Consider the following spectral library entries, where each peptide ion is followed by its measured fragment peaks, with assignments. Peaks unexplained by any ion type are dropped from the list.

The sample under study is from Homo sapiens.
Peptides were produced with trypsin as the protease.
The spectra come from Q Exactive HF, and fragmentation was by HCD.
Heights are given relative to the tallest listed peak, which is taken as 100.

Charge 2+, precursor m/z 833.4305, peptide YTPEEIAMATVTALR
199.107	10	internal TP
227.101	26	internal PE
237.123	7	a2
356.145	72	internal PEE
460.289	14	y4
469.227	12	internal PEEI
559.349	12	y5
660.399	28	y6
731.441	34	y7
862.484	44	y8
933.515	100	y9
1046.601	25	y10
1175.643	15	y11
1304.674	11	y12
Match confidence: 99%

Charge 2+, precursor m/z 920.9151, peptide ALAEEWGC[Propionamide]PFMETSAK
129.102	4	y1-H2O
147.113	4	y1
157.133	19	a2
159.092	9	Imm-W
173.092	5	internal AE-CO
185.128	39	b2
201.087	25	internal AE
256.165	25	b3
259.092	9	internal EE
305.182	5	y3
330.131	19	internal AEE
385.207	13	b4
406.228	15	y4
443.211	4	internal LAEE
505.209	9	internal PFME
514.249	11	b5
535.274	17	y5
606.256	4	internal PFMET
666.310	15	y6
757.352	4	b7
910.432	100	y8
1084.476	24	y9
1141.499	79	y10
1310.547	4	y11-NH3
1327.581	45	y11
1456.628	14	y12
1585.657	9	y13
Match confidence: 99%